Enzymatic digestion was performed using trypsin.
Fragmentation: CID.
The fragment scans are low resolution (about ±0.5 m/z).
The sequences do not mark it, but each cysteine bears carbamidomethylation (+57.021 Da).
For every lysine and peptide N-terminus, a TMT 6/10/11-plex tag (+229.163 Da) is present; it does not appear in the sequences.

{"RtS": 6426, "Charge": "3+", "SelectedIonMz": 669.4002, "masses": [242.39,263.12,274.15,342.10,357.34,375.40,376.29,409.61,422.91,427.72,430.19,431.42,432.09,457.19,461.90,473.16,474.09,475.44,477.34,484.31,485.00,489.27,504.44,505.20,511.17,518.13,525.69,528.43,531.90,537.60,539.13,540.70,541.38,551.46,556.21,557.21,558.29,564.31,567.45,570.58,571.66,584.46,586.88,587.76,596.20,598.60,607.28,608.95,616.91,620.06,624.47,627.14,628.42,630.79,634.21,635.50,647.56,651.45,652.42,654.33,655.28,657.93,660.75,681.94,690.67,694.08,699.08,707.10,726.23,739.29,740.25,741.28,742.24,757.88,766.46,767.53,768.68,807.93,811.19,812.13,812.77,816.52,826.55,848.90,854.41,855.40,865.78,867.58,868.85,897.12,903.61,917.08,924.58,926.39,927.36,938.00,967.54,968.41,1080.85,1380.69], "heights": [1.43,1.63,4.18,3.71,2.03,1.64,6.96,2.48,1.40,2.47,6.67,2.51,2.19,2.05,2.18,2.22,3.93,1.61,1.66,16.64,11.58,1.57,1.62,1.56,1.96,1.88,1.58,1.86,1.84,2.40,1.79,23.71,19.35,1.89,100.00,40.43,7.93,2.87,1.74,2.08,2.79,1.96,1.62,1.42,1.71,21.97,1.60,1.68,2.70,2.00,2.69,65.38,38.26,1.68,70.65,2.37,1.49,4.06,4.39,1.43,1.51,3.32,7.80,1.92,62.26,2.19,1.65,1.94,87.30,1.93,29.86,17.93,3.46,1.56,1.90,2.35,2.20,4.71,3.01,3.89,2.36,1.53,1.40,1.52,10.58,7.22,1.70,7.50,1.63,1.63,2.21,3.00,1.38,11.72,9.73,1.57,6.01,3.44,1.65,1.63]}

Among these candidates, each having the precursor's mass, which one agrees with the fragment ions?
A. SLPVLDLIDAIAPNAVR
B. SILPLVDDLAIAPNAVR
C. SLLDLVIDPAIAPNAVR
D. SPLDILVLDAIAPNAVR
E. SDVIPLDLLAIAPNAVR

A fits best. How many b and y ions does each candidate match? 14 for A, 8 for B, 7 for C, 9 for D and 10 for E.

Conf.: 99%
Peaks accounted for: y2 +VR 274.15, y5 +PNA 556.21, y6 +A 627.14, y9 +DAI 926.39, y12^2+ +DLI 634.21, b2 +SL 430.19, b6 854.41, b7 +L 967.54, b7^2+ 484.31, b8^2+ +I 540.70, b9^2+ +D 598.60, b12^2+ +AIA 726.23, b11^2+ or y13^2+ 690.67, y7 or y14^2+ 740.25, y5 isotope 557.21, b6 isotope 855.40, b7 isotope 968.41